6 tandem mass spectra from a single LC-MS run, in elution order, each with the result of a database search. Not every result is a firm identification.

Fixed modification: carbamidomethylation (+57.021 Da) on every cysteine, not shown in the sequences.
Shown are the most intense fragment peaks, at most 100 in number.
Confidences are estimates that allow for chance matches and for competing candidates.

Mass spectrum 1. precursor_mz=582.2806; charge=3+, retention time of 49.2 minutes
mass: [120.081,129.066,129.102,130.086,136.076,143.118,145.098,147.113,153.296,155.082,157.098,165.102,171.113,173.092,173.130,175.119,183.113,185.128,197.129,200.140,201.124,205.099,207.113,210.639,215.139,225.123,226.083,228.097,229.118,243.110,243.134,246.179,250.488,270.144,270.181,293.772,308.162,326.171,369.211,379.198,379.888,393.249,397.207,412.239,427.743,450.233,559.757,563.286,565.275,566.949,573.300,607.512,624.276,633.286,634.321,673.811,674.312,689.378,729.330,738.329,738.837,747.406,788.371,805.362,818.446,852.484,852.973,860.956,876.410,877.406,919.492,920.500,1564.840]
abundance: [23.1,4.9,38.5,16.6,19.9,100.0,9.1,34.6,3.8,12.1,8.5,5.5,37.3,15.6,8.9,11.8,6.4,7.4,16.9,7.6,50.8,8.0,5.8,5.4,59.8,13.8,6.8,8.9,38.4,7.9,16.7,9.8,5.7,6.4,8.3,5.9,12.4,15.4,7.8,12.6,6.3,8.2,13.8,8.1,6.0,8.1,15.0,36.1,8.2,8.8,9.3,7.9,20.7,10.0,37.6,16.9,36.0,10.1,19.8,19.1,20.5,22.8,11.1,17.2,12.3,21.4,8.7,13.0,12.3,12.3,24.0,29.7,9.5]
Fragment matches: 120.081 = imm F, 129.102 = y1-H2O, 130.086 = y1-NH3, 143.118 = a2, 147.113 = y1, 171.113 = b2, 197.129 = y3++, 246.179 = y2, 270.181 = b3, 393.249 = y3, 559.757 = y9++, 624.276 = y10++, 673.811 = y11++, 729.330 = y12-H2O++, 738.329 = y12++, 738.837 = y12++ isotope, 805.362 = y6, 876.410 = y7, 877.406 = y7 isotope
First choice: GIVEVENQAHCDFVK
Probability: 0.99
Mods: only the fixed ones
Calculated monoisotopic mass: 1743.8250 Da
Observed mass: 1743.820 Da
Order taken from the database: G1-I2, N7-Q8, H10-D12

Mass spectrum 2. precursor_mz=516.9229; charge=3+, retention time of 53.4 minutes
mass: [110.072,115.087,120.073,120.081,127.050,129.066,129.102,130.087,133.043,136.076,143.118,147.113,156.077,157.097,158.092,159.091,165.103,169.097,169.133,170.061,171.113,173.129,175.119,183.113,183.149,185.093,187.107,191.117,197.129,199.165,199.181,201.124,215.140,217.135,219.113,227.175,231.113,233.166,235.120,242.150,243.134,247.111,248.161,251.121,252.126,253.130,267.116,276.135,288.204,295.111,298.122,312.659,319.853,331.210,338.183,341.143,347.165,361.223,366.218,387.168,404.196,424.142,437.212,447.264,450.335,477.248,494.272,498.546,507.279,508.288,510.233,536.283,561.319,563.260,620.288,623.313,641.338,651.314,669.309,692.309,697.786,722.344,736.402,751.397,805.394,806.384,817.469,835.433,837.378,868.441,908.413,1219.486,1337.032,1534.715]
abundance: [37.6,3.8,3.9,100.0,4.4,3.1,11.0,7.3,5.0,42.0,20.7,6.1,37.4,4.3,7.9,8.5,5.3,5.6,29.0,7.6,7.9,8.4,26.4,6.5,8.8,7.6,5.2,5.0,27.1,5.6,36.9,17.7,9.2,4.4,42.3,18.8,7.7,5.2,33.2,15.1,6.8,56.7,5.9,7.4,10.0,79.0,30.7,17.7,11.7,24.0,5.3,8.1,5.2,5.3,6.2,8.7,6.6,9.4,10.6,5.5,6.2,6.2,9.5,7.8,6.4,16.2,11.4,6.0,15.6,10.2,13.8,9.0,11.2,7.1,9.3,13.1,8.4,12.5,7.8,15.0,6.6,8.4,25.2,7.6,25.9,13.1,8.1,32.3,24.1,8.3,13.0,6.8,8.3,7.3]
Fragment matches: 110.072 = imm H, 120.081 = imm F, 143.118 = a2, 156.077 = y1, 171.113 = b2, 219.113 = b4++, 235.120 = y2-H2O, 253.130 = y2, 276.135 = int(GAF), 312.659 = y5-NH3++, 366.218 = y3, 404.196 = int(GAFQ), 437.212 = b4, 477.248 = y4-NH3, 494.272 = y4, 508.288 = a5, 536.283 = b5, 623.313 = a6, 641.338 = y5, 651.314 = b6, 837.378 = b8, 908.413 = b9
First choice: AVEHVDEGAFQLPH
Probability: 0.99
Mods: none
Calculated monoisotopic mass: 1547.7369 Da
Organism: Mus musculus
Observed mass: 1547.747 Da
Order taken from the database: A1-V2, E3-H4, E7-G8

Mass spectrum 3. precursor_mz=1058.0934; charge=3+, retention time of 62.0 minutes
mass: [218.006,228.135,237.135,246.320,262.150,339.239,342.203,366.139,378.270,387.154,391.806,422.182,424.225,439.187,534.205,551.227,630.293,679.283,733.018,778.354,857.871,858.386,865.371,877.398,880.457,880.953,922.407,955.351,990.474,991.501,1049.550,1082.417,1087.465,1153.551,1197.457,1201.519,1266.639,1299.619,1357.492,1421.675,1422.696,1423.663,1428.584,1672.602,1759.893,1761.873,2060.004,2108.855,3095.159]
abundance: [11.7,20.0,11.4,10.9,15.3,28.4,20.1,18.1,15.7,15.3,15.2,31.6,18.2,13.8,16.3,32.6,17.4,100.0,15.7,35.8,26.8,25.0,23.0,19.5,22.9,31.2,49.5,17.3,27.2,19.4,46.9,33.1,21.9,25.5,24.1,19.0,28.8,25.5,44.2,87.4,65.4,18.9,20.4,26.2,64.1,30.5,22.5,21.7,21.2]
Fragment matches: 262.150 = y2, 342.203 = b3, 387.154 = int(EAGE), 422.182 = y3, 534.205 = y4-NH3, 551.227 = y4, 679.283 = y5, 778.354 = y6, 865.371 = y7, 922.407 = y8, 1082.417 = y9, 1197.457 = y10, 1201.519 = b11, 1357.492 = y11, 1672.602 = y14
First choice: LLDPPECGN(+0.98)GFVEAGEECDCGSVQECSR
Probability: 0.90
Mods: deamidation on N9
Calculated monoisotopic mass: 3171.2526 Da
Organism: Mus musculus
Observed mass: 3171.258 Da
Order taken from the database: L1-D3, P4-F11, V12-A14, G15-E17, S27-R28

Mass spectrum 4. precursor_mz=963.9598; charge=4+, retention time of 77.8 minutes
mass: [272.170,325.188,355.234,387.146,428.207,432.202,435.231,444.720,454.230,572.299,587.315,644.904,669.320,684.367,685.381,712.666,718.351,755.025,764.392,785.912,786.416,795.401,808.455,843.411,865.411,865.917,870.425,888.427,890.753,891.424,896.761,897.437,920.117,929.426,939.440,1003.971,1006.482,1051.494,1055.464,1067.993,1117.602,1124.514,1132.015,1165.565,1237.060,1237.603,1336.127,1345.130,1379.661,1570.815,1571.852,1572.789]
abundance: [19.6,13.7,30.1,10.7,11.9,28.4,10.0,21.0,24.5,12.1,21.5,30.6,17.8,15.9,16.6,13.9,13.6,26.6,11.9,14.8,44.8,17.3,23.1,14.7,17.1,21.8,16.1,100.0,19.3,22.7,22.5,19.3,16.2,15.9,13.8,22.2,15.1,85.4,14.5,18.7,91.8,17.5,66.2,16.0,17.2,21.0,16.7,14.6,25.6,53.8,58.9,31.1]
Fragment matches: 325.188 = int(PIN), 444.720 = y8++, 454.230 = int(Q(+0.98)PIN), 669.320 = b18+++, 786.416 = y14-H2O++, 795.401 = y14++, 865.411 = b16++, 865.917 = b16++ isotope, 870.425 = y8-H2O, 888.427 = y8, 1051.494 = y9, 1067.993 = b19++, 1237.603 = b22++, 1336.127 = b24-H2O++, 1345.130 = b24++, 1379.661 = y12, 1572.789 = y14-NH3
First choice: RYGHGVSEEDKGFGPIFEEQ(+0.98)PINTIYPEESLEGK
Probability: 0.15
Next best: RYGHGVSEEDKGFGPIFEEQPINTIYPEESLEGK at M+1, 0.10; RYGHGVSEEDKGFGPIFEEQPIN(+0.98)TIYPEESLEGK, 0.05; R(+0.98)YGHGVSEEDKGFGPIFEEQPINTIYPEESLEGK, 0.05
Observed mass: 3851.810 Da

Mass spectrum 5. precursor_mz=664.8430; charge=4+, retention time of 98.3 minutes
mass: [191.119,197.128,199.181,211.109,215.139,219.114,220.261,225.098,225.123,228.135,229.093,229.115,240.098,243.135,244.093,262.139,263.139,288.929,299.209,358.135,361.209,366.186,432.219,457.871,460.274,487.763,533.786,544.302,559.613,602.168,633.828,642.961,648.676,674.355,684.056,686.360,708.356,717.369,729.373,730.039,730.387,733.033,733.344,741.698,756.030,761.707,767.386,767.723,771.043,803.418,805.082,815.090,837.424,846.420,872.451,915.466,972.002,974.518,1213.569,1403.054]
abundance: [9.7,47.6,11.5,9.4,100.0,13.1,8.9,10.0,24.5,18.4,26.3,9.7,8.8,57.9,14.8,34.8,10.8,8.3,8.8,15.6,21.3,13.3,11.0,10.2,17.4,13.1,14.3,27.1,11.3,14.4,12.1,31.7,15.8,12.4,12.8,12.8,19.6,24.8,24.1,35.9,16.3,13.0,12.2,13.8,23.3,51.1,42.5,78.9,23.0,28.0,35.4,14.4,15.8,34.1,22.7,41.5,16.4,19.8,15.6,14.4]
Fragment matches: 215.139 = a2, 225.098 = int(SH), 225.123 = b2-H2O, 243.135 = b2, 244.093 = int(NE), 262.139 = y2, 361.209 = y3, 460.274 = y4, 487.763 = y8++, 544.302 = y9++, 717.369 = y6, 729.373 = y18+++, 733.033 = b18+++, 767.723 = y19+++, 803.418 = y13++, 837.424 = b21+++, 846.420 = y7, 915.466 = y15++, 972.002 = y16++, 974.518 = y8
First choice: ELIN(+0.98)NELSHFLEEIKEQEVVDK
Probability: 0.35
Next best: ELINN(+0.98)ELSHFLEEIKEQEVVDK, 0.30; ELINNELSHFLEEIKEQEVVDK at M+1, 0.25
Organism: Mus musculus
Observed mass: 2655.343 Da

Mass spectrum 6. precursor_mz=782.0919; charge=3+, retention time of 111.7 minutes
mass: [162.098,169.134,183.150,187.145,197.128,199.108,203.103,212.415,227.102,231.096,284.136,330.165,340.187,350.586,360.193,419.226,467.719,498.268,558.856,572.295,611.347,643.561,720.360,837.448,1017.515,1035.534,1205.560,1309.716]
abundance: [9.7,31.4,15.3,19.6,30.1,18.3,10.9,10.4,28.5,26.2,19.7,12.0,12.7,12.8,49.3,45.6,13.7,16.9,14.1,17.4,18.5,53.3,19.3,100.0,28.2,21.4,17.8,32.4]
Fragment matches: 169.134 = int(PV-CO), 197.128 = int(PV), 199.108 = int(PE-CO), 203.103 = a2, 227.102 = int(PE), 231.096 = b2, 284.136 = y3, 330.165 = b3, 340.187 = int(LPE), 360.193 = int(PVY), 419.226 = y8++, 498.268 = y5, 611.347 = y6, 720.360 = b6, 837.448 = y8, 1017.515 = b9-H2O, 1035.534 = b9, 1309.716 = y12
First choice: TEVLNYTTIPVYLPEITIGAH
Probability: 0.90
Mods: none
Calculated monoisotopic mass: 2343.2362 Da
Organism: Mus musculus
Observed mass: 2343.254 Da
Order taken from the database: T1-E2, L4-Y6, T7-I9, P10-L13, P14-E15, T17-I18, G19-H21

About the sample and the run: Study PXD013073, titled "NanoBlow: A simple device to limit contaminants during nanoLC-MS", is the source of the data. The sample analysed here came from Mus musculus. Recorded for this sample: material: brain tryptic digest; dose: 100 ng peptide injected. The proteins underwent trypsin digestion. Mass spectrometer: Q Exactive. Fragmentation method: HCD.